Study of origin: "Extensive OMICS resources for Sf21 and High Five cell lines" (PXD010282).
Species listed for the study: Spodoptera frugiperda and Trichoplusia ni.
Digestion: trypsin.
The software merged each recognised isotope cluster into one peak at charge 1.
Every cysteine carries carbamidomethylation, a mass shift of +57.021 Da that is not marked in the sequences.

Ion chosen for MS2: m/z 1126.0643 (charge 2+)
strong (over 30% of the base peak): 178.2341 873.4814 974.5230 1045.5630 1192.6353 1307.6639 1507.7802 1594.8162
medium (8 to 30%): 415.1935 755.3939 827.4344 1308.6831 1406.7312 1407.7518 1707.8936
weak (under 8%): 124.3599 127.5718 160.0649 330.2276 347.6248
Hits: {"ESAQQLSTVDFATPSTSNVLR": "high, 90%"}
Mass error: +0.6 ppm | Intensity explained: 79% | Bond coverage: 9 of 20 | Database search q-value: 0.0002 | Taxon: Trichoplusia ni | Precursor neutral mass: 2250.114 Da | Stretches of unproven order: E1-Q5, P14-R21
Matched peaks: 415.1935: int. SAQQ; 873.4814: y_8+; 974.5230: y_9+; 1045.5630: y_10+; 1192.6353: y_11+; 1307.6639: y_12+; 1406.7312: y_13+; 1507.7802: y_14+; 1594.8162: y_15+; 1707.8936: y_16+